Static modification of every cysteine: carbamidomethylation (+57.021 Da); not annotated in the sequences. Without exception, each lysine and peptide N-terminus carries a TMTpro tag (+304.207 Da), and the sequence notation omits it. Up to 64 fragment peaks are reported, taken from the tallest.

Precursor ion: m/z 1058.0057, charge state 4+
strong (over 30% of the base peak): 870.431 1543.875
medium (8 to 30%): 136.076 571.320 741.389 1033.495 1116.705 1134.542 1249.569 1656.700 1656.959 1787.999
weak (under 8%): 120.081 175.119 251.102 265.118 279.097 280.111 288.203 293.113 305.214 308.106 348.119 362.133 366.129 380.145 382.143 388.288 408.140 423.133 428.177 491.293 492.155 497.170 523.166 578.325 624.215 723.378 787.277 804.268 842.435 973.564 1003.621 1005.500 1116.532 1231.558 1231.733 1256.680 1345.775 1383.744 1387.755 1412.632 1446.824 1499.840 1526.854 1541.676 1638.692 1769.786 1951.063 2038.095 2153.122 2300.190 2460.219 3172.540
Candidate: WSYEYTDYEDLCFDSYMIPTNDLKPGELR (99%)
Modified residues: only the fixed ones; Matched intensity: 95%; Backbone bonds with an ion: 26 of 28; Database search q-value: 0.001; Protein: Cytochrome c oxidase subunit 2 (Mt-co2, P00406); Precursor neutral mass: 4227.994 Da; Peptide ends: one end was not made by the enzyme; Stretches of unproven order: P25-E27
Fragment assignments: 120.081 -> immonium F; 136.076 -> immonium Y; 175.119 -> y1+; 251.102 -> internal SY; 265.118 -> internal YT; 279.097 -> internal DY; 280.111 -> internal CF-CO; 288.203 -> y2+; 293.113 -> internal YE; 305.214 -> intact tag; 308.106 -> internal CF; 348.119 -> internal DSY-H2O; 362.133 -> internal SYE-H2O; 366.129 -> internal DSY; 380.145 -> internal SYE; 382.143 -> internal SYM; 408.140 -> internal DYE; 423.133 -> internal CFD; 428.177 -> internal PTND; 491.293 -> b1+; 497.170 -> internal DSYM; 523.166 -> internal DYED; 571.320 -> y5+; 578.325 -> b2+; 723.378 -> b3-H2O+; 741.389 -> b3+; 842.435 -> a4+; 870.431 -> b4+; 973.564 -> internal PTNDLK; 1003.621 -> y6+; 1005.500 -> a5+; 1033.495 -> b5+; 1116.532 -> b6-H2O+; 1116.705 -> y7+; 1134.542 -> b6+; 1231.558 -> b7-H2O+; 1231.733 -> y8+; 1249.569 -> b7+; 1345.775 -> y9+; 1412.632 -> b8+; 1446.824 -> y10+; 1526.854 -> y11-NH3+; 1541.676 -> b9+; 1543.875 -> y11+; 1638.692 -> b10-H2O+; 1656.700 -> b10+; 1656.959 -> y12+; 1769.786 -> b11+; 1787.999 -> y13+; 1951.063 -> y14+; 2038.095 -> y15+; 2153.122 -> y16+; 2300.190 -> y17+; 2460.219 -> y18+

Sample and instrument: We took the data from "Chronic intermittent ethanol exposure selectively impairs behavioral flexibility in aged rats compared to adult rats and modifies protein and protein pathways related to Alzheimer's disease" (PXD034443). The sample material stems from Rattus norvegicus. Sample conditions: material: hippocampus; time: young adult (8 weeks old at start); tmt mix: ethanol gavage and water gavage rats; fraction: 23. Digested with trypsin. Instrument for these spectra: Q Exactive HF.